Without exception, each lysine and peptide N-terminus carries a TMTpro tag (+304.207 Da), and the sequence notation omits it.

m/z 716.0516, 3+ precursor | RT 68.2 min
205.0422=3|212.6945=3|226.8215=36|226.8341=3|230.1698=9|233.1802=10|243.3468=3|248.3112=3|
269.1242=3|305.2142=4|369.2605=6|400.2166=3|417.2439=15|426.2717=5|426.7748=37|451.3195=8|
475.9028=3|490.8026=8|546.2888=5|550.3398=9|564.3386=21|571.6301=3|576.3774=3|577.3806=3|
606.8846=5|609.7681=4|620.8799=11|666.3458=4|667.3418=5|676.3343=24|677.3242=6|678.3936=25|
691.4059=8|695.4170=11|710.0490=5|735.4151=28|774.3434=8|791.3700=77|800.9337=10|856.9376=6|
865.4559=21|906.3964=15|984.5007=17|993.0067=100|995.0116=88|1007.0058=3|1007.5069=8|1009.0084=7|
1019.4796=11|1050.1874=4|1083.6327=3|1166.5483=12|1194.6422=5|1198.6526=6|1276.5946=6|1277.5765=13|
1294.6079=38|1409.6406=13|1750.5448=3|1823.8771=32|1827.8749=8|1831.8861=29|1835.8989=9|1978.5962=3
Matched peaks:
| m/z | ion |
|---|---|
| 417.2439 | y3 |
| 546.2888 | y4 |
| 677.3242 | y5 |
| 791.3700 | y6 |
| 906.3964 | y7 |
| 1019.4796 | y8 |
| 1166.5483 | y9 |
| 1294.6079 | y10 |
| 1409.6406 | y11 |
| 369.2605 | b1(2+) |
| 426.7748 | b2(2+) |
| 490.8026 | b3(2+) |
| 564.3386 | b4(2+) |
| 620.8799 | b5(2+) |
| 678.3936 | b6(2+) |
| 735.4151 | b7(2+) |
| 800.9337 | b8(2+) |
| 865.4559 | b9(2+) |
| 400.2166 | y3-17 |
| 774.3434 | y6-17 |
| 1276.5946 | y10-18 |
| 1277.5765 | y10-17 |
| 856.9376 | b9-17(2+) |
| 710.0490 | precursor-18(3+) |
| 305.2142 | whole tag |
Peptide: KDQFLDNMELER - 99%
Modifications: only the fixed ones | Elemental formula: C81[13C]14H154N20[15N]4O29S | Monoisotopic mass: 2145.1385 Da | Explained intensity: 45% | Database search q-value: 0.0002 | Protein's organism: Bdellovibrio bacteriovorus | Residues whose order the peaks leave open: L10-R12

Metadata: Material from Bdellovibrio bacteriovorus HD100 was analysed. The sample: strain: HD100 and K-12 MG1655; material: cell pellet; genotype: wild type; medium: Ca/HEPES buffer. The protease here was trypsin. The instrument was Orbitrap Fusion Lumos.